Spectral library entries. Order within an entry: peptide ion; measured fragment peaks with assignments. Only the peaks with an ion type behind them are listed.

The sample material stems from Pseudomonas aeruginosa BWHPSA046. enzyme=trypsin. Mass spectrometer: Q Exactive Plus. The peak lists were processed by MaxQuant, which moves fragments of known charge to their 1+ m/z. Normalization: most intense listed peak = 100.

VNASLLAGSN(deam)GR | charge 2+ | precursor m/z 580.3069
86.097 47 L/I immonium
214.118 57 b2
232.140 81 y2
285.157 22 b3
354.177 14 b4-18
491.221 54 y5
562.258 93 y6
675.342 100 y7
788.430 31 y8
875.462 41 y9
946.496 34 y10
How sure: 0.95

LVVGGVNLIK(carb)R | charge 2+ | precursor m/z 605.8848
86.097 52 L/I immonium
87.056 5 N immonium
129.103 4 internal VG-28
157.097 6 internal VG
171.149 6 internal VV-28
175.119 15 y1
185.165 100 a2
199.144 2 internal VV
213.160 85 b2
214.119 12 internal VN
285.191 10 internal IK(carb)
312.229 4 b3
313.186 5 internal VVGG
327.203 7 internal VNL
346.220 8 y2
426.274 3 b5
442.275 3 y3-17
459.304 17 y3
491.297 3 y9-17^2
499.811 3 y9^2
572.388 8 y4
669.404 7 y5-17
686.430 42 y5
785.500 7 y6
842.522 22 y7
882.518 17 y8-17
899.540 93 y8
981.585 16 y9-17
998.609 85 y9
How sure: 0.90